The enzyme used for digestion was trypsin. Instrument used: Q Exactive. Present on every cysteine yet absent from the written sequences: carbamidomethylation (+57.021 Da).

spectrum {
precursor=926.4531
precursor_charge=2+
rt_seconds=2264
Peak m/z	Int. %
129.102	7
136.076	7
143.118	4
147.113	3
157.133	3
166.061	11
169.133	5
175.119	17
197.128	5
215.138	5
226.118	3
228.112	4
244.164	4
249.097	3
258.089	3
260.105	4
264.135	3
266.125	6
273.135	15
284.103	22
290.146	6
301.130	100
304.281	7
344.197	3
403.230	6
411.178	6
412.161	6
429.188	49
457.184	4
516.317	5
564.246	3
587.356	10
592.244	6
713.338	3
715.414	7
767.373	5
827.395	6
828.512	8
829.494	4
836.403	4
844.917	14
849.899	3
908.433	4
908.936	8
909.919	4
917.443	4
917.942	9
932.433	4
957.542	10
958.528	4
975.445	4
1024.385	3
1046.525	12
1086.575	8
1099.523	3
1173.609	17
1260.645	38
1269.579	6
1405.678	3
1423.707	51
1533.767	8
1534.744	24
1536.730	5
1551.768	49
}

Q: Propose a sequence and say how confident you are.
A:
  YHQYSSEELQALIDR, confident

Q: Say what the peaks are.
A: {"b2": 301.130, "y12": 1423.707, "y13": 1551.768, "b3": 429.188, "y11": 1260.645, "y13-NH3": 1534.744, "y1": 175.119, "y10": 1173.609, "a2": 273.135, "y14++": 844.917, "y8": 957.542, "y5": 587.356, "precursor-NH3++": 917.942, "y9": 1086.575, "y13-H2O": 1533.767, "imm. Y": 136.076, "y6": 715.414, "int. HQ": 266.125, "y2": 290.146, "b3-NH3": 412.161, "y3": 403.230, "b3-H2O": 411.178, "y4": 516.317, "precursor-H2O++": 917.443, "y14-NH3++": 836.403}

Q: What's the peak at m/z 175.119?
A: At m/z 175.119: y1, corresponding to the last residue (R), charge 1+.

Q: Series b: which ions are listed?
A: b2 and b3.

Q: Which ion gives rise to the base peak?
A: Ion: b2. m/z: 301.130. Corresponds to the first 2 residues (YH), charge 1+.